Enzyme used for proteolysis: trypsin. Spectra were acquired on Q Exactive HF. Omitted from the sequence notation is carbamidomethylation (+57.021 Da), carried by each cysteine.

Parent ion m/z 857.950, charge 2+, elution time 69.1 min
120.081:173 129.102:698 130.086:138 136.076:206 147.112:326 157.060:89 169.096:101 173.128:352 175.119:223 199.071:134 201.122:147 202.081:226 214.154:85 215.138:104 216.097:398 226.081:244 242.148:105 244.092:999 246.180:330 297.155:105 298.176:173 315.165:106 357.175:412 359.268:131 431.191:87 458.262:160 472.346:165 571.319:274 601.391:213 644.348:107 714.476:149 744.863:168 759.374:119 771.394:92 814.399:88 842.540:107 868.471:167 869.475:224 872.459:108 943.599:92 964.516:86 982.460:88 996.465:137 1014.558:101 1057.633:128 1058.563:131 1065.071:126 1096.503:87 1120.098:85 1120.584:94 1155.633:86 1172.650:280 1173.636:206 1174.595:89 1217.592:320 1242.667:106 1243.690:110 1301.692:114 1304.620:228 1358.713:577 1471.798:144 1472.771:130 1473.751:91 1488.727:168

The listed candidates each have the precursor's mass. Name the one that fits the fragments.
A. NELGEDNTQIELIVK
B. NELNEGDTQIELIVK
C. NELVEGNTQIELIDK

Answer: A (NELGEDNTQIELIVK).

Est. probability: 0.99
Peaks accounted for:
147.112: y1
246.180: y2
359.268: y3
472.346: y4
601.391: y5
714.476: y6
842.540: y7
1057.633: y9
1172.650: y10
1301.692: y11
1358.713: y12
1471.798: y13
244.092: b2
357.175: b3
129.102: y1-H2O
130.086: y1-NH3
1155.633: y10-NH3
226.081: b2-H2O
216.097: a2
214.154: int(QI-CO)
242.148: int(QI)
Probably mixed in: VKPAFDWLDNGNALR/2 at m/z 858.45, with y1 175.119, y6 644.348, y7 759.374, y8 872.459, y13 1488.727